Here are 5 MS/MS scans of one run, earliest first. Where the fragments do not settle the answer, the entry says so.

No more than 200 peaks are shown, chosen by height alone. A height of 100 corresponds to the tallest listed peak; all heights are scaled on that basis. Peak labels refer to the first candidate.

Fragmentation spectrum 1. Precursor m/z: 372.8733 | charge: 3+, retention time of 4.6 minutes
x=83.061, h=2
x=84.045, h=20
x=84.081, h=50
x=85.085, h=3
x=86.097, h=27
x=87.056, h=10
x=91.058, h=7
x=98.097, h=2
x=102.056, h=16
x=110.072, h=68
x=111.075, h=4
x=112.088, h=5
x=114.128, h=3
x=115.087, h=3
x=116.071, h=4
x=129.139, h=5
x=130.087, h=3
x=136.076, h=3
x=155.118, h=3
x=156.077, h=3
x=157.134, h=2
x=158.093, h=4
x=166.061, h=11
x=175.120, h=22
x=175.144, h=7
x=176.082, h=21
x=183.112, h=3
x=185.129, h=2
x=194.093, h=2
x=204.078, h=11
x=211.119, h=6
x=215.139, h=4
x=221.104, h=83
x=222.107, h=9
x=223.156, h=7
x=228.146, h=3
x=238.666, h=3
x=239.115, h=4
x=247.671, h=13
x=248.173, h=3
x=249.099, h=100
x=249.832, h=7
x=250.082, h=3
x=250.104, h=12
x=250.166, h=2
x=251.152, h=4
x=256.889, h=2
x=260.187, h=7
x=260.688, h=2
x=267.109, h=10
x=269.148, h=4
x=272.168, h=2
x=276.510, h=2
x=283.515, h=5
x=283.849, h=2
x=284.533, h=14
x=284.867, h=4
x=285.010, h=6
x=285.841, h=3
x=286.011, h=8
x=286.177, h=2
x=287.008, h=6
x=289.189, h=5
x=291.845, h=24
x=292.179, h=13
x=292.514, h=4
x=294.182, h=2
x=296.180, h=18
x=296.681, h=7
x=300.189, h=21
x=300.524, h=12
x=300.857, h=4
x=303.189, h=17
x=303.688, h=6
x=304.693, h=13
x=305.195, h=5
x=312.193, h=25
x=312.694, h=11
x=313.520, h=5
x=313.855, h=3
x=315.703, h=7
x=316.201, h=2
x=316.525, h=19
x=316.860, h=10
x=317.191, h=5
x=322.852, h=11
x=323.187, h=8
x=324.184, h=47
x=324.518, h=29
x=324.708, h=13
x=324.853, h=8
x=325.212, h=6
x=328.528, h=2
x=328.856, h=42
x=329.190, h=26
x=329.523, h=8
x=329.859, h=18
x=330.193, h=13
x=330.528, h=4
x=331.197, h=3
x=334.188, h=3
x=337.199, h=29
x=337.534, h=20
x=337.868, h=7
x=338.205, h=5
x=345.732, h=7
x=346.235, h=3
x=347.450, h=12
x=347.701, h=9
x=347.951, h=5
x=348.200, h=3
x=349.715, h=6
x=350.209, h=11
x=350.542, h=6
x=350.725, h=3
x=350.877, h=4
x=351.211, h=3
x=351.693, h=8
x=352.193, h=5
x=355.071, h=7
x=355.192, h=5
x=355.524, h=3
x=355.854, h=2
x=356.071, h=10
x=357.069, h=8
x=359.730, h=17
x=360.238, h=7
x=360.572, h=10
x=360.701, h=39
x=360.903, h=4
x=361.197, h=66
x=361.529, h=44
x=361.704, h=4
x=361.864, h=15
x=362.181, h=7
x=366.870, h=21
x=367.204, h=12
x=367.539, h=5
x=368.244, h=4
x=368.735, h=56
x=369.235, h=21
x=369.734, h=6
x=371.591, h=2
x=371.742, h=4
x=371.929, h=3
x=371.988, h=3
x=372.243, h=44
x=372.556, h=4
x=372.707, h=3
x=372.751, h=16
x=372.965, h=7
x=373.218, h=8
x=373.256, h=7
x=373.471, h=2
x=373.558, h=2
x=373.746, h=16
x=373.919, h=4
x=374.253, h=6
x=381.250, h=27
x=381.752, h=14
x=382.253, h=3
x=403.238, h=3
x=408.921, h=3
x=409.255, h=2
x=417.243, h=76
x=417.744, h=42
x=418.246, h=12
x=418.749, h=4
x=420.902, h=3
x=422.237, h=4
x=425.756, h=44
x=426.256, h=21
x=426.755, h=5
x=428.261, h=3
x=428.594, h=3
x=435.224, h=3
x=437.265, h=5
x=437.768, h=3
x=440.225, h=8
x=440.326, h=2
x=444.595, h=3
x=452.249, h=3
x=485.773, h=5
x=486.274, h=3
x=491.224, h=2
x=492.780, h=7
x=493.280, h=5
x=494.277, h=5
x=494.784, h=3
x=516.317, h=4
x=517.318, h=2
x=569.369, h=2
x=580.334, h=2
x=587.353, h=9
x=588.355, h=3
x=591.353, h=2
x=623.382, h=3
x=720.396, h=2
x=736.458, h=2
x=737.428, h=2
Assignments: y2 +K[Dimethyl]N = 289.189 | y3 +Y = 452.249 | y4++ +K[Dimethyl] = 304.693 | y5 +E = 737.428 | y6++ +I = 425.756 | y7+++ +H = 329.859 | b2 +EH = 267.109 | b7++ = 492.780 | y3-NH3 = 435.224 | y4-NH3 = 591.353 | y4-NH3++ = 296.180 | y5-NH3 = 720.396 | y5-NH3++ = 360.701 | y6-NH3++ = 417.243 | y7-NH3++ = 485.773 | b2-H2O = 249.099 | b3-H2O = 362.181 | b4-H2O = 491.224 | b5-H2O++ = 324.184 | a1 = 102.056 | a2 = 239.115 | parent-H2O+++ = 366.870 | immonium E-H2O = 84.045 | immonium L/I = 86.097 | immonium N = 87.056 | immonium H = 110.072 | immonium Y = 136.076 | immonium H iso1 = 111.075 | b2-H2O iso1 = 250.104 | y4-NH3++ iso1 = 296.681 | y4++ iso1 = 305.195 | y7+++ iso1 = 330.193 | y7+++ iso2 = 330.528 | parent-H2O+++ iso1 = 367.204 | parent-H2O+++ iso2 = 367.539 | y6-NH3++ iso1 = 417.744 | y6-NH3++ iso2 = 418.246 | y6-NH3++ iso3 = 418.749 | y6++ iso1 = 426.256 | y6++ iso2 = 426.755 | y7-NH3++ iso1 = 486.274 | b7++ iso1 = 493.280
First choice: EHIEK[Dimethyl]YK[Dimethyl]N [good]
PTMs: dimethylation on K5 and dimethylation on K7 | Chemical formula: C51H81N13O15 | Calculated monoisotopic mass: 1115.5975 Da | Backbone bonds with an ion: 7 of 7 | From protein: Medium-chain specific acyl-CoA dehydrogenase, mitochondrial (Acadm, P45952)

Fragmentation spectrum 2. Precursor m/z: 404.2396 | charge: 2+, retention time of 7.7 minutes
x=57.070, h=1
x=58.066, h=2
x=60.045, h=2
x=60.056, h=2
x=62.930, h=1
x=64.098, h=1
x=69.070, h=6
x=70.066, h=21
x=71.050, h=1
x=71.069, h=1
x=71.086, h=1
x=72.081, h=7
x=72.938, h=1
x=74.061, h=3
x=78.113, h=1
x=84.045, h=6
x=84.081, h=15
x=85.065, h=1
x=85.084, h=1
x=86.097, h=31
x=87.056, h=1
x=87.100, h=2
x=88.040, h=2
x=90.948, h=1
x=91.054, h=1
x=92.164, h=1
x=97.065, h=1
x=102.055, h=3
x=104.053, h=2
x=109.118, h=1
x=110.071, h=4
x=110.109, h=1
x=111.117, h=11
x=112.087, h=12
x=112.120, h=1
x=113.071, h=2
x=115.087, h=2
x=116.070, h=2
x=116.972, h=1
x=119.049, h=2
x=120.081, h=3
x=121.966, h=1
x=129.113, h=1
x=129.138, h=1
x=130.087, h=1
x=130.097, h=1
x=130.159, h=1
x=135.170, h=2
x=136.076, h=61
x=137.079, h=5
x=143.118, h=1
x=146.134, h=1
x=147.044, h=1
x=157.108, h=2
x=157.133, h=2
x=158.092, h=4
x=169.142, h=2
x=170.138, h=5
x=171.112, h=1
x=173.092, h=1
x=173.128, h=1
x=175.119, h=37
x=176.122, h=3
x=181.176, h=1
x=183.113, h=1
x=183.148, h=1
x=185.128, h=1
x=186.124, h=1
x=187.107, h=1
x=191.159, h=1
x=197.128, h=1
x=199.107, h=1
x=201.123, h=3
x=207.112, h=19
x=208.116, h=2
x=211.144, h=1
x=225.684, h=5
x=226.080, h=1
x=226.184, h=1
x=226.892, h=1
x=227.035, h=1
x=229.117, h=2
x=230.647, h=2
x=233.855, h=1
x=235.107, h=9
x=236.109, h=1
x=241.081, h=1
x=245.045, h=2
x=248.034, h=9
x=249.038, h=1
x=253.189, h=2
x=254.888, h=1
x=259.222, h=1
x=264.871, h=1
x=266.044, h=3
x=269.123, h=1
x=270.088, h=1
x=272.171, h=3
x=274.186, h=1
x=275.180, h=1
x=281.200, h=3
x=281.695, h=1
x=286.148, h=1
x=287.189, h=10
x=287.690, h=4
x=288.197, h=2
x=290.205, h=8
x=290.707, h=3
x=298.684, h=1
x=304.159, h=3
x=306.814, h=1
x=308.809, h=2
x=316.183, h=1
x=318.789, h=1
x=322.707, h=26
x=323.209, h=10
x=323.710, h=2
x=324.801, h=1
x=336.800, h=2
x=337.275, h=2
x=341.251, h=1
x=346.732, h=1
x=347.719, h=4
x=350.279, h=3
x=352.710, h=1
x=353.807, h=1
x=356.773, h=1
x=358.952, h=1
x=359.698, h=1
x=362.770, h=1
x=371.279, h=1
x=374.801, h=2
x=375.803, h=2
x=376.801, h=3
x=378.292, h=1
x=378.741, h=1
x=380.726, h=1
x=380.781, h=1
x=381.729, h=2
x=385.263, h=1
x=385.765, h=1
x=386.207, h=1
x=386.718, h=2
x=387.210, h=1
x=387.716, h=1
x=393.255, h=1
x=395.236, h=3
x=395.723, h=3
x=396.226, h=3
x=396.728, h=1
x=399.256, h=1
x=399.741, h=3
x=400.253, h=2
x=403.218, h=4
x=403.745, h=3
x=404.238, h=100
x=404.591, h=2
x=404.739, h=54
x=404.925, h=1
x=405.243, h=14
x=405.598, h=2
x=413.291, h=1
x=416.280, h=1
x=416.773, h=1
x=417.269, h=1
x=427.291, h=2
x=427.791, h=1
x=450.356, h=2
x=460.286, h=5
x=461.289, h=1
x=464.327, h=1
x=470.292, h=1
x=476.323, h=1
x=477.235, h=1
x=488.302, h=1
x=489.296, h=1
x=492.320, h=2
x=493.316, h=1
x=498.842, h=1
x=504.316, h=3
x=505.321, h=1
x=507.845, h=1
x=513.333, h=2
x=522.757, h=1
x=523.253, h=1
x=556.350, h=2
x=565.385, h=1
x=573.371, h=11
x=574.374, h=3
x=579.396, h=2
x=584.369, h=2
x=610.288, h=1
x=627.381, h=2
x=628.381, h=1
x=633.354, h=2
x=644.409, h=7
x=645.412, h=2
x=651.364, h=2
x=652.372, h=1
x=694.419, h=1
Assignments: none
First choice: unassigned

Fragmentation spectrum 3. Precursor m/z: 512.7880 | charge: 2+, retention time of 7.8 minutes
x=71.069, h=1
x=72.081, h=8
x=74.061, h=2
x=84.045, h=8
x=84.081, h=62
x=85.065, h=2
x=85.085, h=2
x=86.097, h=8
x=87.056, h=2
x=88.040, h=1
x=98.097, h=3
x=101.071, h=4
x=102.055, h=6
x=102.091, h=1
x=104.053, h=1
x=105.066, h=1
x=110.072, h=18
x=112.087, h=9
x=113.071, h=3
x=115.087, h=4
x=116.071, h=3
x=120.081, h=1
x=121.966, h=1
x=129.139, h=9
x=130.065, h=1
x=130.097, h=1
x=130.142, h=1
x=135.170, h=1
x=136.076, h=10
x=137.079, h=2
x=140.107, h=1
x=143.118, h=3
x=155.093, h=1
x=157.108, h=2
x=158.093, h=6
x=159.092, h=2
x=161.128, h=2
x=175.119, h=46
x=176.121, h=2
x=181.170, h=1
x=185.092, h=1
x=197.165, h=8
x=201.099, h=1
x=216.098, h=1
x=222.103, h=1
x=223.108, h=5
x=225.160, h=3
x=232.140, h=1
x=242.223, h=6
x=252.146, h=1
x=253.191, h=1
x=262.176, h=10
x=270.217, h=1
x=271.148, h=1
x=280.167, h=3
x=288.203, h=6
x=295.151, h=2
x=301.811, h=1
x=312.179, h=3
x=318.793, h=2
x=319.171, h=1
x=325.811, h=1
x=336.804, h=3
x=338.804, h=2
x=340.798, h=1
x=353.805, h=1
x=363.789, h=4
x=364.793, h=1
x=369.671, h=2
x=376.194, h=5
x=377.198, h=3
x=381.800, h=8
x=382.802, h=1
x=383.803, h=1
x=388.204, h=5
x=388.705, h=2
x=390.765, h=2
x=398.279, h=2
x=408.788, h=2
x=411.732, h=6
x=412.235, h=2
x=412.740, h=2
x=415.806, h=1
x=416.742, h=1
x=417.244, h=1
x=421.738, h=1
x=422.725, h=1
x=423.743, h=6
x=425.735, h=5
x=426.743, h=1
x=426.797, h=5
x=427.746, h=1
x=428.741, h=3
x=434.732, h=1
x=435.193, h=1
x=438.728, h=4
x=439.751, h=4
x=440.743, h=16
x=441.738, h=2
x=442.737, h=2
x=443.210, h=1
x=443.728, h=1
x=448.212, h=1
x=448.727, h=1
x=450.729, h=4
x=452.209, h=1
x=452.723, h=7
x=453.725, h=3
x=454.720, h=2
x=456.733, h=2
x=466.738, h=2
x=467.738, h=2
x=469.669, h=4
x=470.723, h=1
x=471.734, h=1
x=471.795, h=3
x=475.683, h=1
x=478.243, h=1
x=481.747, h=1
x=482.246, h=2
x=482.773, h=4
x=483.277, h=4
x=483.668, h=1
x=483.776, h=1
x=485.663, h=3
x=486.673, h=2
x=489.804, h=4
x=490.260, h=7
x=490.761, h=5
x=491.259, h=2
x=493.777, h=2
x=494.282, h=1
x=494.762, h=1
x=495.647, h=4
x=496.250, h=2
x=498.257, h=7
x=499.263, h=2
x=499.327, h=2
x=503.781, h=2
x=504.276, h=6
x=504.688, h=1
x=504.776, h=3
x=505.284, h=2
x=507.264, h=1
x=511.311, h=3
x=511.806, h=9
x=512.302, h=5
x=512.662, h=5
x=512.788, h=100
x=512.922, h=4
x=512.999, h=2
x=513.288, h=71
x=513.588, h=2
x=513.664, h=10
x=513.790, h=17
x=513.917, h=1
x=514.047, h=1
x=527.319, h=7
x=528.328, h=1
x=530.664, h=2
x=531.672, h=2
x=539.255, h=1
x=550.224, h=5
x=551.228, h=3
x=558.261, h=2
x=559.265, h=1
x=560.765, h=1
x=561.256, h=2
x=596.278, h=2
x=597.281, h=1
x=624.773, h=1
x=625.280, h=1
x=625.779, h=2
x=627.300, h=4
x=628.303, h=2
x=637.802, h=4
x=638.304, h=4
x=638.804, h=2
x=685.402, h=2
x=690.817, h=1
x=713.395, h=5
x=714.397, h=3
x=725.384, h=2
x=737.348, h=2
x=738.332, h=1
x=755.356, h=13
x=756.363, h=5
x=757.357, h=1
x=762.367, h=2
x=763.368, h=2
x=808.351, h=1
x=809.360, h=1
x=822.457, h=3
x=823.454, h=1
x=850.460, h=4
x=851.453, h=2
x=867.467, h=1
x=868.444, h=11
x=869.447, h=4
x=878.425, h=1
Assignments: y1 +R = 175.119 | y2 +H = 312.179 | y3 +W = 498.257 | y4 +E = 627.300 | y5 +Q = 755.356 | y6 +I = 868.444 | b2 +[Dimethyl]-KI = 270.217 | b3 +Q = 398.279 | b4 +E = 527.319 | b5 +W = 713.395 | b6 +H = 850.460 | b6++ = 425.735 | y1-H2O = 157.108 | y1-NH3 = 158.093 | y2-NH3 = 295.151 | y5-H2O = 737.348 | y5-NH3 = 738.332 | y5-NH3++ = 369.671 | b2-NH3 = 253.191 | a1 = 129.139 | a2 = 242.223 | a4 = 499.327 | a5 = 685.402 | a6 = 822.457 | parent-H2O++ = 503.781 | parent-NH3++ = 504.276 | parent++ = 512.788 | immonium E-H2O = 84.045 | immonium K-NH3 = 84.081 | immonium L/I = 86.097 | immonium Q = 101.071 | immonium E = 102.055 | immonium H = 110.072 | immonium R-NH3 = 112.087 | immonium W = 159.092 | immonium K-NH3 iso1 = 85.085 | a1 iso1 = 130.142 | y1 iso1 = 176.121 | y3 iso1 = 499.263 | parent-NH3++ iso1 = 504.776 | parent++ iso1 = 513.288 | parent++ iso2 = 513.790 | y4 iso1 = 628.303 | b5 iso1 = 714.397 | y5 iso1 = 756.363 | a6 iso1 = 823.454 | y6 iso1 = 869.447
First choice: [Dimethyl]-KIQEWHR [good]
PTMs: dimethylation on the N-terminus | Chemical formula: C47H73N15O11 | Calculated monoisotopic mass: 1023.5614 Da | Backbone bonds with an ion: 6 of 6

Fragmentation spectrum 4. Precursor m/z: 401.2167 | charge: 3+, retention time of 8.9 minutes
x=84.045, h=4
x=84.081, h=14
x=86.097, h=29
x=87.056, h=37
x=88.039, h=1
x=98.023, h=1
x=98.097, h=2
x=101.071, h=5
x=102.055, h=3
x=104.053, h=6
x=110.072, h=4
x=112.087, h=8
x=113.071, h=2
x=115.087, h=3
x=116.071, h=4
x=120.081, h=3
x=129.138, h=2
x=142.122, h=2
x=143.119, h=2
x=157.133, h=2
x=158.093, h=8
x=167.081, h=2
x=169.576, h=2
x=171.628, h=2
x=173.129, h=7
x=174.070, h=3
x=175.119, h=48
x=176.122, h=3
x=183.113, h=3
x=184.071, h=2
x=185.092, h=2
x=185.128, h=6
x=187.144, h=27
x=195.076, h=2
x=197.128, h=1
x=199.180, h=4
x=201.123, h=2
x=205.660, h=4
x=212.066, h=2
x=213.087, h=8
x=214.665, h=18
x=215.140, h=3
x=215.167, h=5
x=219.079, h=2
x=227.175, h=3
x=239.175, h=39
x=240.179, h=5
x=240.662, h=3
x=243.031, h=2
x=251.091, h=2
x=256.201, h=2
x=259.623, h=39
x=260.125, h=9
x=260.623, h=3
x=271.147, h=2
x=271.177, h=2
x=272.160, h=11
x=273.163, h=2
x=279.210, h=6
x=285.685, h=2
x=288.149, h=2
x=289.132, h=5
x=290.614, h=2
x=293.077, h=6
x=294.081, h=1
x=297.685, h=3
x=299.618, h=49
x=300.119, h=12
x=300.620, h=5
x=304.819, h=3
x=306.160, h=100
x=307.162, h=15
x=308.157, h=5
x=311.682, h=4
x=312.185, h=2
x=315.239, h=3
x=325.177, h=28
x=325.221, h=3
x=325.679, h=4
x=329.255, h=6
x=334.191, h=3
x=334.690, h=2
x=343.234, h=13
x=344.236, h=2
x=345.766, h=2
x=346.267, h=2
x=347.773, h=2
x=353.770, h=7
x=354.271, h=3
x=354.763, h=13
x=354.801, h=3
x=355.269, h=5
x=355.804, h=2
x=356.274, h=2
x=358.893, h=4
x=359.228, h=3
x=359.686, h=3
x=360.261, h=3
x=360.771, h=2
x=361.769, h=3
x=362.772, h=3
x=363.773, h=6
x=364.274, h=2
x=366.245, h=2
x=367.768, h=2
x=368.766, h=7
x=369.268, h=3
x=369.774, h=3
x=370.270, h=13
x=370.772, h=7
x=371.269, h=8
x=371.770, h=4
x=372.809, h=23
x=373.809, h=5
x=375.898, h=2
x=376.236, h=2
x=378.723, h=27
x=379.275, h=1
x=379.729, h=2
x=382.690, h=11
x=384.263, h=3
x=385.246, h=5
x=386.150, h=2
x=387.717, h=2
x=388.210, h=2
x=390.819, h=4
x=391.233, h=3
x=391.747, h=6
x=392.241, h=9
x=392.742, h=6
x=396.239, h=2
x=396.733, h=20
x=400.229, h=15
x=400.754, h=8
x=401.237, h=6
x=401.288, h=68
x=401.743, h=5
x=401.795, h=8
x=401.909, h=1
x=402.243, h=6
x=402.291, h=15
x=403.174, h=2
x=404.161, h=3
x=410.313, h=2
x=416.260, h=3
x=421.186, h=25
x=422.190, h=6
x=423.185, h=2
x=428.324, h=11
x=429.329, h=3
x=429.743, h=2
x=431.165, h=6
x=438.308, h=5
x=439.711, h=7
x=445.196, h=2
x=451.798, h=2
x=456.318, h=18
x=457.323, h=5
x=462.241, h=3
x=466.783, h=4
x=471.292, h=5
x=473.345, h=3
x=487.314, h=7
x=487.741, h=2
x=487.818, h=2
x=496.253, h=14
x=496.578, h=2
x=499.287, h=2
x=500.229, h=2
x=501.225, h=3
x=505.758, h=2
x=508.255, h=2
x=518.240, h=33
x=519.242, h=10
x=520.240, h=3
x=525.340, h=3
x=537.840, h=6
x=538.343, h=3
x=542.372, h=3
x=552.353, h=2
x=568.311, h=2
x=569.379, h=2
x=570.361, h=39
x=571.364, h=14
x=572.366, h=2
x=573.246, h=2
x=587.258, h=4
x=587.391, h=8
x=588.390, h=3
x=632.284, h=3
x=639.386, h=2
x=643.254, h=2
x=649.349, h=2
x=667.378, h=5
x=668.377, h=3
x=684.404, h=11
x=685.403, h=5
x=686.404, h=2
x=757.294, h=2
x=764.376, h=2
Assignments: y1 +R = 175.119 | y2 +M = 306.160 | y3 +D = 421.186 | y4 +P = 518.240 | y4++ = 259.623 | y5 +N = 632.284 | b2 +VK[Dimethyl] = 256.201 | b3 +S = 343.234 | b4 +I = 456.318 | b5 +N = 570.361 | b5++ = 285.685 | b6 +N = 684.404 | b7++ +P = 391.233 | y1-NH3 = 158.093 | y2-H2O = 288.149 | y2-NH3 = 289.132 | y3-H2O = 403.174 | y3-NH3 = 404.161 | y4-H2O = 500.229 | b2-NH3 = 239.175 | b3-H2O = 325.221 | b4-H2O = 438.308 | b5-H2O = 552.353 | b6-NH3 = 667.378 | b6-NH3++ = 334.191 | a3 = 315.239 | a4 = 428.324 | int. SI-CO = 173.129 | int. SI-H2O = 183.113 | int. PD-CO = 185.092 | int. SI = 201.123 | int. PD = 213.087 | int. K[Dimethyl]SIN = 471.292 | immonium L/I = 86.097 | immonium N = 87.056 | immonium D = 88.039 | immonium M = 104.053 | immonium R-NH3 = 112.087 | y1 iso1 = 176.122 | b2-NH3 iso1 = 240.179 | y4++ iso1 = 260.125 | y2 iso1 = 307.162 | b6-NH3++ iso1 = 334.690 | b3 iso1 = 344.236 | y3 iso1 = 422.190 | a4 iso1 = 429.329 | b4 iso1 = 457.323 | y4 iso1 = 519.242 | b5 iso1 = 571.364 | b5 iso2 = 572.366 | b6-NH3 iso1 = 668.377 | b6 iso1 = 685.403 | b6 iso2 = 686.404
First choice: VK[Dimethyl]SINNPDMR [good]
PTMs: dimethylation on K2 | Chemical formula: C50H88N16O16S | Calculated monoisotopic mass: 1200.6285 Da | Backbone bonds with an ion: 8 of 9 | From protein: ATP-citrate synthase (Acly, Q91V92)

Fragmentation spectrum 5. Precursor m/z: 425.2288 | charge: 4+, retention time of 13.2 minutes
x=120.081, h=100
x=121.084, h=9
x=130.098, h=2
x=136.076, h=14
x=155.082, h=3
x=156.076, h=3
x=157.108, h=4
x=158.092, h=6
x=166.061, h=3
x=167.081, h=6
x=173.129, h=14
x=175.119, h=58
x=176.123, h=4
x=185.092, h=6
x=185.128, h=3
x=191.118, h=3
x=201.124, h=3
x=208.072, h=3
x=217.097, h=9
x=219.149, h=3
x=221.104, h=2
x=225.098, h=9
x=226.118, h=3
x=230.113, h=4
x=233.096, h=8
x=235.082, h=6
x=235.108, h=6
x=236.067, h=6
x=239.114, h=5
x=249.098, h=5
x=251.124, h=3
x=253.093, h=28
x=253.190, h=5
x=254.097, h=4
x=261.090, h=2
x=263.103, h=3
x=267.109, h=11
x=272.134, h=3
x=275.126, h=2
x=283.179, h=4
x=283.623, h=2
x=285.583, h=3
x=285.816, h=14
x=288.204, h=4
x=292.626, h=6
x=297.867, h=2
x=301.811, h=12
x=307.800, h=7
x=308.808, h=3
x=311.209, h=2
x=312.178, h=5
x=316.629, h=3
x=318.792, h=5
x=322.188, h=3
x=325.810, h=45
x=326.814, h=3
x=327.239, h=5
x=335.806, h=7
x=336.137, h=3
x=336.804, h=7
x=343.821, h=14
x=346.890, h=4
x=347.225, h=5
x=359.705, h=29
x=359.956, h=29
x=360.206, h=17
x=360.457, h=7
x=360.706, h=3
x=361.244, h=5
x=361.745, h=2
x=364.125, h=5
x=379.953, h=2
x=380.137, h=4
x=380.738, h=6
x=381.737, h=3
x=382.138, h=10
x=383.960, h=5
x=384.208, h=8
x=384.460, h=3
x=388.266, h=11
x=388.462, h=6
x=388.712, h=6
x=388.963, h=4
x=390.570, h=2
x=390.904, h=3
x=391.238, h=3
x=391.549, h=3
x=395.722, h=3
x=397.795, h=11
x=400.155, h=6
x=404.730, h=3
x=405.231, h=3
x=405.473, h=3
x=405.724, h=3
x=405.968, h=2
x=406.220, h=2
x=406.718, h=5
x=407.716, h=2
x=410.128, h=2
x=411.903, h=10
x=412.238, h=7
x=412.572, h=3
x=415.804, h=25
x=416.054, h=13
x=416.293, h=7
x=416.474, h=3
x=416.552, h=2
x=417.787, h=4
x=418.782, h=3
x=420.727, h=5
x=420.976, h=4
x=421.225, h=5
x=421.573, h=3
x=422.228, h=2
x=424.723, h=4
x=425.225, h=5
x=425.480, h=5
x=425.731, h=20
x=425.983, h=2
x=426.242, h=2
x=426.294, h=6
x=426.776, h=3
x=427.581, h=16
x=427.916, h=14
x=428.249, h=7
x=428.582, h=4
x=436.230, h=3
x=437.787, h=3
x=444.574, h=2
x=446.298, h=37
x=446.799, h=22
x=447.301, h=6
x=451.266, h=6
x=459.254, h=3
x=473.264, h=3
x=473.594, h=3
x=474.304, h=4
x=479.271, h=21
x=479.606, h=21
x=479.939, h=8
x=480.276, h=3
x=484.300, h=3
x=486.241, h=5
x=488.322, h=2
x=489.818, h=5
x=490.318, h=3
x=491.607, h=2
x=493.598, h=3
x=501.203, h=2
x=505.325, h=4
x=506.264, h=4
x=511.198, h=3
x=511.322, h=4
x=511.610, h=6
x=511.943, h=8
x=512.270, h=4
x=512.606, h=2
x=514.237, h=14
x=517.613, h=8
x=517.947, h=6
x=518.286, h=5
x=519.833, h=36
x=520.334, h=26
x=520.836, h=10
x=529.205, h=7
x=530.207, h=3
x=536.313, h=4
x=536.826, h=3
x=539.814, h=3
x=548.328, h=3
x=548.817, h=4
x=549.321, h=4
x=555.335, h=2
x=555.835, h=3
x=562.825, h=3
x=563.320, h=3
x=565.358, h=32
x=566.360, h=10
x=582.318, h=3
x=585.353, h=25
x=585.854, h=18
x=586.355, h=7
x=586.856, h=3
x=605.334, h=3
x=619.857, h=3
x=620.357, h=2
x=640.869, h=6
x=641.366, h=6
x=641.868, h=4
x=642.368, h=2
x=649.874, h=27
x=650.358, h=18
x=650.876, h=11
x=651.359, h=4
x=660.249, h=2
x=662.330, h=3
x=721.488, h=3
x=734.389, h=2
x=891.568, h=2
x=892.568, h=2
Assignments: y1 +R = 175.119 | y2 +H = 312.178 | y4 +PK[Dimethyl] = 565.358 | y4++ = 283.179 | y5 +K[Dimethyl] = 721.488 | y5++ = 361.244 | y6++ +L = 417.787 | y7++ +G = 446.298 | y7+++ = 297.867 | y8++ +F = 519.833 | y8+++ = 346.890 | y9++ +M = 585.353 | y9+++ = 390.570 | y10++ +E = 649.874 | y11+++ +H = 479.271 | y11++++ = 359.705 | y12+++ +D = 517.613 | y12++++ = 388.462 | b2 +FD = 263.103 | b4 +HE = 529.205 | b5 +M = 660.249 | y1-H2O = 157.108 | y1-NH3 = 158.092 | y4-NH3 = 548.328 | y7-NH3++ = 437.787 | y8-NH3++ = 511.322 | y10-H2O++ = 640.869 | y10-NH3++ = 641.366 | b4-H2O = 511.198 | a2 = 235.108 | parent-H2O++++ = 420.727 | parent-NH3++++ = 420.976 | int. DH-CO = 225.098 | int. EM-CO = 233.096 | int. HE-CO = 239.114 | int. HE-H2O = 249.098 | int. DH = 253.093 | int. EM = 261.090 | int. HE = 267.109 | int. GLK[Dimethyl] = 327.239 | int. MFG = 336.137 | int. DHE-H2O = 364.125 | int. DHE = 382.138 | int. FGLK[Dimethyl] = 474.304 | immonium F = 120.081 | immonium F iso1 = 121.084 | y1 iso1 = 176.123 | int. DH iso1 = 254.097 | y8+++ iso1 = 347.225 | y11++++ iso1 = 359.956 | y11++++ iso2 = 360.206 | y11++++ iso3 = 360.457 | y5++ iso1 = 361.745 | y12++++ iso1 = 388.712 | y12++++ iso2 = 388.963 | y9+++ iso1 = 390.904 | y9+++ iso2 = 391.238 | parent-NH3++++ iso1 = 421.225 | y7++ iso1 = 446.799 | y7++ iso2 = 447.301 | y11+++ iso1 = 479.606 | y11+++ iso2 = 479.939 | y11+++ iso3 = 480.276 | y12+++ iso1 = 517.947 | y12+++ iso2 = 518.286 | y8++ iso1 = 520.334 | y8++ iso2 = 520.836 | b4 iso1 = 530.207 | y4 iso1 = 566.360 | y9++ iso1 = 585.854 | y9++ iso2 = 586.355 | y9++ iso3 = 586.856 | y10-NH3++ iso1 = 641.868 | y10-NH3++ iso2 = 642.368
First choice: FDHEMFGLK[Dimethyl]PK[Dimethyl]HR [good]
PTMs: dimethylation on K9 and dimethylation on K11 | Chemical formula: C79H120N22O18S | Calculated monoisotopic mass: 1696.8872 Da | Backbone bonds with an ion: 11 of 12 | From protein: Flavin-containing monooxygenase 5 (Fmo5, P97872)

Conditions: The origin of the sample is Mus musculus. Method study using machine learning to classify true peptide chromatographic peaks versus noise in LC-MS/MS data. Tryptic digests of a single mouse liver were analysed unlabelled for algorithm training and evaluation, and as a 1:1 mixture of light and heavy dimethyl-labelled peptides for a quantitative test. Recorded for this sample: strain: C57BL/6; material: liver; health: healthy adult male; extract: tryptic and Lys-C peptides; mix: light and heavy dimethyl-labelled liver digest 1:1. Digestion of the proteins employed trypsin. The mass spectrometer was Q Exactive.